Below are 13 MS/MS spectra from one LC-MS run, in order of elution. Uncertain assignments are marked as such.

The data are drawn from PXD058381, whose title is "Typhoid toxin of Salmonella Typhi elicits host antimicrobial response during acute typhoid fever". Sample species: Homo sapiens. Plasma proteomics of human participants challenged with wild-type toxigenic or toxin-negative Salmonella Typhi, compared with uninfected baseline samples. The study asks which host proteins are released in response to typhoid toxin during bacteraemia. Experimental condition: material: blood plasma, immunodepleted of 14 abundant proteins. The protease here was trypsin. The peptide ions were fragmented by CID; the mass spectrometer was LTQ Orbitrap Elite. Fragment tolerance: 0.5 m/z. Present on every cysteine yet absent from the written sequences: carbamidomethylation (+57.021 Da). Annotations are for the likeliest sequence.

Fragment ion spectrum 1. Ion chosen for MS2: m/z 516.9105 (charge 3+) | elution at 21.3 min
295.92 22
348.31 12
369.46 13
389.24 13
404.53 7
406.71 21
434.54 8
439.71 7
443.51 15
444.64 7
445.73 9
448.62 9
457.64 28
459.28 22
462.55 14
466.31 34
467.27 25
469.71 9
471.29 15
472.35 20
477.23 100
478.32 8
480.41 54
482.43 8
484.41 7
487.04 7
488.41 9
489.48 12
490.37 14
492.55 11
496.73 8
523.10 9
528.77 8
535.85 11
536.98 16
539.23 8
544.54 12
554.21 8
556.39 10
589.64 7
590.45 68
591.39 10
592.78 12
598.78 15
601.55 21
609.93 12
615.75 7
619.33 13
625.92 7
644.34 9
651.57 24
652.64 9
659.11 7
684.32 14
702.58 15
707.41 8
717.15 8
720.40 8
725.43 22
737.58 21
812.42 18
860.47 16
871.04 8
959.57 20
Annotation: {"y(3) +SNK": 348.31, "y(4) +E": 477.23, "y(5) +I": 590.45, "y(5)^2": 295.92, "y(6) +F": 737.58, "y(6)^2": 369.46, "y(12)^2": 725.43, "b(7)": 812.42, "b(7)^2": 406.71, "b(8) +F": 959.57, "b(8)^2": 480.41, "b(9)^2 +I": 536.98, "b(10)^2 +E": 601.55, "y(4)-H2O": 459.28, "y(4) isotope": 478.32, "y(5) isotope": 591.39}
Candidates, best first: {"VNKD(-18.01)DEEFIESNK": 0.40, "VNKDD(-18.01)EEFIESNK": 0.40, "VNKDDEE(-18.01)FIESNK": 0.05, "something else": 0.15}

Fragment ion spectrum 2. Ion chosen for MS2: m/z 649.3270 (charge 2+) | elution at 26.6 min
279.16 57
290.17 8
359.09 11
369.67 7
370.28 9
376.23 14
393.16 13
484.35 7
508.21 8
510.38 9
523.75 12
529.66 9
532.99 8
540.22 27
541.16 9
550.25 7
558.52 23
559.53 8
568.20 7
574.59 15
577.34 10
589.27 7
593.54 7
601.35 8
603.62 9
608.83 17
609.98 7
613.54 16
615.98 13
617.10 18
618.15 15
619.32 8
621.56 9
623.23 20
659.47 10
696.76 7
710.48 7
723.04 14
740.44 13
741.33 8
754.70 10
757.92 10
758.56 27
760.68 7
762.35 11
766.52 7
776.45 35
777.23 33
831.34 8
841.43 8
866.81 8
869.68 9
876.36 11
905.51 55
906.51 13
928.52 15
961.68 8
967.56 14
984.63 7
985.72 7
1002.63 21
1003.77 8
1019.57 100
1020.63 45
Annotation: {"y(2) +PY": 279.16, "y(3) +N": 393.16, "y(4) +M(+15.99)": 540.22, "y(7) +TTV": 841.43, "y(8) +S": 928.52, "b(3) +KLQ": 370.28, "b(5) +ST": 558.52, "b(6) +T": 659.47, "b(7) +V": 758.56, "b(8) +M(+15.99)": 905.51, "b(9) +N": 1019.57, "y(3)-NH3": 376.23, "b(9)-NH3": 1002.63, "y(6) or b(7)-H2O": 740.44, "y(4) isotope": 541.16, "b(5) isotope": 559.53, "b(8) isotope": 906.51, "b(9)-NH3 isotope": 1003.77, "b(9) isotope": 1020.63}
Candidates, best first: {"KLQSTTVM(+15.99)NPY": 0.99}

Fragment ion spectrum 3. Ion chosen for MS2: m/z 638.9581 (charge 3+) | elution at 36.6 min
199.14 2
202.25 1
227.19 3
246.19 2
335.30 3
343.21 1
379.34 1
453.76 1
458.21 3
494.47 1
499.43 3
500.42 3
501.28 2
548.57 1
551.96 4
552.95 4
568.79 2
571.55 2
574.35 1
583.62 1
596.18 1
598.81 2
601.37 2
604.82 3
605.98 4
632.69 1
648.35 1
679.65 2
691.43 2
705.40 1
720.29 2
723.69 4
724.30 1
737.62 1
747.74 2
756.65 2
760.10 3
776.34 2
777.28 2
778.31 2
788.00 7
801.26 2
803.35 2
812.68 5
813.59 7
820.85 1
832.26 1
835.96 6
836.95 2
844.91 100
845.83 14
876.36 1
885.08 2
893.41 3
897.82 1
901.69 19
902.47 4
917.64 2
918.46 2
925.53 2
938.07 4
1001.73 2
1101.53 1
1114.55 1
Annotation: {"y(12)^2": 788.00, "y(13)^2 +N": 844.91, "y(14)^2 +L": 901.69, "b(2) +IL": 227.19, "y(13)-H2O^2": 835.96, "a(2)": 199.14}
Candidates, best first: {"ILNEMRDQ(+0.98)YEQM(+15.99)AEK": 0.50, "ILNEMRDQYEQ(+0.98)M(+15.99)AEK": 0.40}

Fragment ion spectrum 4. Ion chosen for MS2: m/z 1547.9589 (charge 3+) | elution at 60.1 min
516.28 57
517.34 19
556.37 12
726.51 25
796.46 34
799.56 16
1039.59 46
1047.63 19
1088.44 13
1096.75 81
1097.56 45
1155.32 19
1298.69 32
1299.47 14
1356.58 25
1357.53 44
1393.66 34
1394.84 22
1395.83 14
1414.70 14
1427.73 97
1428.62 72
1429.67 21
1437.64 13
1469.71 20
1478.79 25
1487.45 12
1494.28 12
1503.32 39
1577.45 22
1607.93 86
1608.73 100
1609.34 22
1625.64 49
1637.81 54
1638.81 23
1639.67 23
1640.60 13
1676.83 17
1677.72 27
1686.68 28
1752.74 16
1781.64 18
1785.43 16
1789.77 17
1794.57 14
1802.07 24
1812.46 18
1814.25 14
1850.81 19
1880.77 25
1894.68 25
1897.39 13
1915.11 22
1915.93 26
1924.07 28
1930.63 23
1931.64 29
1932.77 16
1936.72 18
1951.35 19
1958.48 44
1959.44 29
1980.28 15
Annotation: -
Candidates, best first: unidentified

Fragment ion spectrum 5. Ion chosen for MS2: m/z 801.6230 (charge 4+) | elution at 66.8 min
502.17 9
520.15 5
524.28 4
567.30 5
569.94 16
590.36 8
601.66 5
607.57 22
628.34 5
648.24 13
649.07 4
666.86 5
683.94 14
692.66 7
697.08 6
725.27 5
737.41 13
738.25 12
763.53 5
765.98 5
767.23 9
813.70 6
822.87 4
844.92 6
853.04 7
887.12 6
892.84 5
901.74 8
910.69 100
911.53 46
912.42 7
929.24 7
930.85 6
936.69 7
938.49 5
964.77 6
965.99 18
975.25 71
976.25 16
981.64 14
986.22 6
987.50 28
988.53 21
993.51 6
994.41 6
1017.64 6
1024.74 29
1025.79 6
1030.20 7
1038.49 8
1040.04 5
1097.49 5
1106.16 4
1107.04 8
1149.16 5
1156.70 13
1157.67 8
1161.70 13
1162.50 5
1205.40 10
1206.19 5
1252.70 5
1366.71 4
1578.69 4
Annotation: {"y(15)^2": 910.69, "y(15)^3": 607.57, "y(16)^2 +E": 975.25, "y(17)^2 +V": 1024.74, "y(18)^2 +Y": 1106.16, "y(20)^2 +PT": 1205.40, "b(5)": 648.24, "b(8) +FPT": 993.51, "b(10)^2 +YV": 628.34, "b(24)^3": 987.50, "y(16)-H2O^2": 965.99, "b(4)-NH3": 502.17, "y(15)-H2O^2 or y(15)-NH3^2": 901.74, "y(19)^2 or b(9)": 1156.70, "b(5) isotope": 649.07}
Candidates, best first: {"(+27.99)-HQPQEFPTYVEPTNDEICEAFRKDPK": 0.30, "something else": 0.70}

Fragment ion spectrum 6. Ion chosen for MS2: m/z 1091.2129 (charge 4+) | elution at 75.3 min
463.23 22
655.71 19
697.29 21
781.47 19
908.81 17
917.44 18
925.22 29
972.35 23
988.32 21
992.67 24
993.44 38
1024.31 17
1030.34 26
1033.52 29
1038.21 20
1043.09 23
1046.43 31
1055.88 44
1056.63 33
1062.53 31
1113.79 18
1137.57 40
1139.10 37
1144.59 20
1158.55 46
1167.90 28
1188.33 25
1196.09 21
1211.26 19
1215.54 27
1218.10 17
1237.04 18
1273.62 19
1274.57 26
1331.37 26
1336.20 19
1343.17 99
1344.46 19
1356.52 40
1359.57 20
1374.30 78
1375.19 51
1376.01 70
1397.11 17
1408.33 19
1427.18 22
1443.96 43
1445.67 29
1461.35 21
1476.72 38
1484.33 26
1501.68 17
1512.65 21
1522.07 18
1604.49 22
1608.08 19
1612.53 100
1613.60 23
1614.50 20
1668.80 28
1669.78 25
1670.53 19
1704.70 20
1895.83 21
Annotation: {"y(5)": 697.29, "y(8) +GSF": 988.32, "y(10) +GI": 1158.55, "y(11) +D": 1273.62, "y(15)": 1704.70, "y(24)^2": 1374.30, "y(27)^3 +LEH": 1043.09, "y(28)^2 +P": 1612.53, "y(29)^2 +L": 1668.80, "b(8)": 925.22, "b(8)^2": 463.23, "b(10) +VL": 1137.57, "b(13) +PLE": 1476.72}
Candidates, best first: {"HVDGDQCLVLPLEHPCASLCCGHGTCIDGIGSFSCDCR selected as M+2": 0.90}

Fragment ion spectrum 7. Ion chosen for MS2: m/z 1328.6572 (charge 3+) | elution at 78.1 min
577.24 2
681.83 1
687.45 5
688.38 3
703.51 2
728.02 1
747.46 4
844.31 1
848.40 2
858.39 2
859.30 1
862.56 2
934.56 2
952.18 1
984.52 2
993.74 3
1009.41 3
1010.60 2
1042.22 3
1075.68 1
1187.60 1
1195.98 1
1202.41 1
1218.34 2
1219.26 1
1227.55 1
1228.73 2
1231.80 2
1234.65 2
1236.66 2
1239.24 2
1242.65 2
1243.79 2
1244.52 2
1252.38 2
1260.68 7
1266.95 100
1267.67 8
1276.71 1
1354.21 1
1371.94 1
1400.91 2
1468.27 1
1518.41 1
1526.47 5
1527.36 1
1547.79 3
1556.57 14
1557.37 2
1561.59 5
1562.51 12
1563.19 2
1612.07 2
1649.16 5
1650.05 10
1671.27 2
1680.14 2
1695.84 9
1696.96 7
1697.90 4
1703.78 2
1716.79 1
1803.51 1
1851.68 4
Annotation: {"y(6)": 687.45, "y(16)": 1695.84, "y(16)^2": 848.40, "y(28)^2": 1561.59, "b(13)": 1260.68, "b(31)^2": 1649.16, "y(6) isotope": 688.38, "y(16) isotope": 1696.96}
Candidates, best first: {"SVPPSASHVAPTETFTYEWTVPKEVGPTNADPVCLAK selected as M+1": 0.40, "SVPPSASHVAPTETFTYEWTVPKEVGPTN(+0.98)ADPVCLAK": 0.05, "something else": 0.55}

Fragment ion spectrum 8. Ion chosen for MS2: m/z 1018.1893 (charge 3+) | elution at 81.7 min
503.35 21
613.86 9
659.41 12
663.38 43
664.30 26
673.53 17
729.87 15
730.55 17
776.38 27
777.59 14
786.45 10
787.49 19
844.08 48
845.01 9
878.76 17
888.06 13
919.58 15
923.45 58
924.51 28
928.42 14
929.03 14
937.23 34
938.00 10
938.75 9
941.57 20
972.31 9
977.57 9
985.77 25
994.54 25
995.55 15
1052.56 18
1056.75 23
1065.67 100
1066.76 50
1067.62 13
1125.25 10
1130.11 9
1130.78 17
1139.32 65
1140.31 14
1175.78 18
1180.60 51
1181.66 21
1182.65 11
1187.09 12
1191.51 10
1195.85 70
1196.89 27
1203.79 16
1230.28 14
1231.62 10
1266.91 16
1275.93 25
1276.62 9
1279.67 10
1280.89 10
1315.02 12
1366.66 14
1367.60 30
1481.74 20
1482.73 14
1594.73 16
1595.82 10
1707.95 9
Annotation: {"y(5)": 503.35, "y(6) +C": 663.38, "y(7) +I": 776.38, "y(8) +F": 923.45, "y(9) +A": 994.54, "y(11) +DA": 1180.60, "y(12) +V": 1279.67, "y(13) +S": 1366.66, "y(14) +D": 1481.74, "y(15) +L": 1594.73, "y(16) +I": 1707.95, "b(8)": 941.57, "b(10) +PH": 1175.78, "b(12)^2 +GI": 673.53, "b(14)^2 +IL": 786.45, "b(15)^2 +D": 844.08, "b(17)^2 +SV": 937.23, "b(21)^2": 1139.32, "b(22)^2 +I": 1195.85, "b(23)^2 +C": 1275.93, "b(16)-H2O^2": 878.76, "b(18)-H2O^2": 985.77, "b(21)-H2O^2": 1130.11, "b(23)-H2O^2": 1266.91, "y(20)^2 or b(20)-H2O^2": 1056.75, "y(10) or b(20)^2": 1065.67, "y(9) isotope": 995.55, "y(11) isotope": 1181.66, "y(14) isotope": 1482.73, "y(15) isotope": 1595.82}
Candidates, best first: {"(+27.99)-RLEKEVGTPHGIILDSVDAAFICPGSSR": 0.60, "RLEK(+27.99)EVGTPHGIILDSVDAAFICPGSSR": 0.10, "something else": 0.30}

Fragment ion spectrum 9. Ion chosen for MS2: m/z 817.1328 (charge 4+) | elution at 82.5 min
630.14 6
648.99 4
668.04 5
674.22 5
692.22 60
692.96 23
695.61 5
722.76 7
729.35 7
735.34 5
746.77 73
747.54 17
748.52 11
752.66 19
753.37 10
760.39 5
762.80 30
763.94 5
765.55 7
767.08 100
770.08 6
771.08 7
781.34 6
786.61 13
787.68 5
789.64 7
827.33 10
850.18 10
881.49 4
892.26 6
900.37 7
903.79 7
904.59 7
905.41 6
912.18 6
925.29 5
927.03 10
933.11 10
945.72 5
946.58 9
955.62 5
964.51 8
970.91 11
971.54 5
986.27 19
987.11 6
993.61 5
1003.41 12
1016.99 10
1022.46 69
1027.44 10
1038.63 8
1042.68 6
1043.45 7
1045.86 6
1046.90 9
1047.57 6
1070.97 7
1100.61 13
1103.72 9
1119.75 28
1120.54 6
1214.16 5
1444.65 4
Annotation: {"y(7)": 900.37, "y(12)": 1444.65, "y(16)^2": 986.27, "y(17)^2 +L": 1042.68, "y(18)^2 +G": 1070.97, "y(19)^2 +P": 1119.75, "y(19)^3": 746.77, "y(25)^3": 933.11, "y(28)^3 +GPN": 1022.46, "b(16)^2": 786.61}
Candidates, best first: {"SLGPNSCSAN(-17.03)GPGLYLIHGPNLYCYSDVEK": 0.25, "SLGPN(-17.03)SCSANGPGLYLIHGPNLYCYSDVEK": 0.10, "something else": 0.65}

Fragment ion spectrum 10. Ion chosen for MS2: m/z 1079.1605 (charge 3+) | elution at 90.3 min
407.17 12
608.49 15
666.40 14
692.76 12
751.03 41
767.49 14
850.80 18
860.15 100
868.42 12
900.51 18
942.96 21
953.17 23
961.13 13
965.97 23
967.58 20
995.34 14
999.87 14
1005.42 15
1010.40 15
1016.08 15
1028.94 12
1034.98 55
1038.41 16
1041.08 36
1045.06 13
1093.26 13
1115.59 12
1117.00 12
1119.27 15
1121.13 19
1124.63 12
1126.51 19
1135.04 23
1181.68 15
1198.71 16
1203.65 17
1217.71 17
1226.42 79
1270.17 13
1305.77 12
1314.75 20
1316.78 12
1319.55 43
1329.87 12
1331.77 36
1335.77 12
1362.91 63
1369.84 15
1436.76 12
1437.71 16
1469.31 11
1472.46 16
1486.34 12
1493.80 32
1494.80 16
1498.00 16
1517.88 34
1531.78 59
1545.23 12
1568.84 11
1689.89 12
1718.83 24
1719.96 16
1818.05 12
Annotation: {"y(8)": 967.58, "y(10) +VD": 1181.68, "y(13) +PSA": 1436.76, "y(14) +G": 1493.80, "y(16) +PQ": 1718.83, "y(16)^2": 860.15, "y(17)^2 +W": 953.17, "y(20)^2 +AHQ": 1121.13, "y(22)^2 +PI": 1226.42, "y(23)^2 +W": 1319.55, "y(24)^2 +S": 1362.91, "y(26)^2 +W(+15.99)H": 1531.78, "y(27)^3 +G": 1041.08, "b(10)": 1203.65, "b(11) +Q": 1331.77, "b(11)^2": 666.40, "b(12) +W": 1517.88, "b(15)^2 +PQG": 900.51, "b(20)^2": 1135.04, "b(27)^2": 1545.23, "b(6)-H2O": 767.49, "y(14) isotope": 1494.80, "y(16) isotope": 1719.96}
Candidates, best first: {"DGW(+15.99)HSWPIAHQWPQGPSAVDAAFSWEEK": 0.35, "something else": 0.65}

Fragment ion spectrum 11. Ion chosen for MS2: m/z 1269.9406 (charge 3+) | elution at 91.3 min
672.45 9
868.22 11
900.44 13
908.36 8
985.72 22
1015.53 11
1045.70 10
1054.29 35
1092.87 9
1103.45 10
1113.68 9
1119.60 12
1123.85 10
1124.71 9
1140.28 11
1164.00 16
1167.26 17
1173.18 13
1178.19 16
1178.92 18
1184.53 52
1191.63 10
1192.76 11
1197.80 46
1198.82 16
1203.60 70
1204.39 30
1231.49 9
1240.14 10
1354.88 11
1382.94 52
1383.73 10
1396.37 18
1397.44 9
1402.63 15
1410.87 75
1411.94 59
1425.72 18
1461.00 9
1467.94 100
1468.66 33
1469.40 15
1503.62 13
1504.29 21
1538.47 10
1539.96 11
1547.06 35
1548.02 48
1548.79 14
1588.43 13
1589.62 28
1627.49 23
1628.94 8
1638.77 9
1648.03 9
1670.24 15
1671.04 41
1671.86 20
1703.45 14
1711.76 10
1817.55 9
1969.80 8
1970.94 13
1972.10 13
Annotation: {"y(6)": 672.45, "y(8) +VE": 900.44, "y(9) +D": 1015.53, "y(12) +CYS": 1425.72, "y(17)": 1969.80, "y(17)^2": 985.72, "y(20)^2 +LIH": 1167.26, "y(25)^2": 1410.87, "y(26)^2 +N": 1467.94, "y(27)^2 +A": 1503.62, "y(28)^2 +S": 1547.06, "y(30)^2 +SC": 1670.24, "y(32)^3 +PN": 1184.53, "y(33)^3 +G": 1203.60, "b(28)^2": 1504.29, "b(31)^2 +EK(+27.99)L": 1703.45, "b(33)^3 +NA": 1197.80, "y(18)^2 or b(21)^2": 1054.29}
Candidates, best first: {"SLGPNSCSANGPGLYLIHGPNLYCYSDVEK(+27.99)LNAAK": 0.75, "SLGPNSCSANGPGLYLIHGPNLYCYS(+27.99)DVEKLNAAK": 0.05, "something else": 0.20}

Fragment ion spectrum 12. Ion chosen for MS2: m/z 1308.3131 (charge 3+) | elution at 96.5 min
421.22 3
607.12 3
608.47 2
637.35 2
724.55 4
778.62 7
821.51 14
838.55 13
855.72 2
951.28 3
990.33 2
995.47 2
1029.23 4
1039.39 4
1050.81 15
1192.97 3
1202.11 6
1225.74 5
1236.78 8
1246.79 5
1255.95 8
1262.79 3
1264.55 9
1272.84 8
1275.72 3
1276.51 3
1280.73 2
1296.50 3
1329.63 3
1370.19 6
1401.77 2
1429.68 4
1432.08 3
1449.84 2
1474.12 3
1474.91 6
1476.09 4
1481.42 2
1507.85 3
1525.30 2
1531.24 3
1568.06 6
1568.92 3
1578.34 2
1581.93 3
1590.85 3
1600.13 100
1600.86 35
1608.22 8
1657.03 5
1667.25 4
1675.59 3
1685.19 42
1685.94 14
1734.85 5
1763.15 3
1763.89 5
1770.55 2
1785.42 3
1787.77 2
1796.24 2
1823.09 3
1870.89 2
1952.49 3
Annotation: {"y(18)^2": 1039.39, "y(23)^2": 1329.63, "y(25)^2 +SI": 1429.68, "y(28)^2 +PED": 1600.13, "y(30)^2 +GI": 1685.19, "b(8)": 724.55, "b(9) +P": 821.51, "b(24)^2": 1272.84, "b(30)^2": 1608.22, "b(24)-H2O^2 or b(24)-NH3^2": 1264.55}
Candidates, best first: {"VVAQGVGIPEDSIFTM(+15.99)ADRGECVPGEQ(+0.98)EPEPILIPR": 0.35, "something else": 0.65}

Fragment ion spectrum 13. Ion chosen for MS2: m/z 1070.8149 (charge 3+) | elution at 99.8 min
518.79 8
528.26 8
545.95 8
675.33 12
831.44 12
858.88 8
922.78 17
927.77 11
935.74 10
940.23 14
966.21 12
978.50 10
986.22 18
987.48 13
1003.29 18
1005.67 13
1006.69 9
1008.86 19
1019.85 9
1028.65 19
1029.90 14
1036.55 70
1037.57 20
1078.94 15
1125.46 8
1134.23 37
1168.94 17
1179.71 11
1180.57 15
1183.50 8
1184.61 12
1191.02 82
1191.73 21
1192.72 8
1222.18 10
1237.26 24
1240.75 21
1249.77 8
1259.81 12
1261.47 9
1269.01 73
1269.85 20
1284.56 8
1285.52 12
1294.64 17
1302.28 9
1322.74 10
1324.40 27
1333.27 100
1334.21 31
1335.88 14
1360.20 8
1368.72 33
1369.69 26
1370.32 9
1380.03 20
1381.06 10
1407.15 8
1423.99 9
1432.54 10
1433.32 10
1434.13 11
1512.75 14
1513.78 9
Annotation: {"y(15)^2": 922.78, "y(18)^2 +FFQ": 1134.23, "y(19)^2 +L": 1191.02, "y(21)^2 +GV": 1269.01, "y(22)^2 +E": 1333.27, "y(23)^2 +A": 1368.72, "y(24)^2 +Q": 1432.54, "y(25)^2 +C": 1512.75, "b(6)": 675.33, "b(8) +GV": 831.44, "b(17)^2": 1005.67, "b(18)^2 +F": 1078.94, "b(23)^2": 1380.03, "y(9)-H2O": 1036.55, "y(10)-H2O": 1183.50, "y(10)-NH3": 1184.61, "y(9)-H2O isotope": 1037.57}
Candidates, best first: {"GECQAEGVLFFQGDREWFW(+15.99)DLATGTM(+15.99)K": 0.70, "something else": 0.30}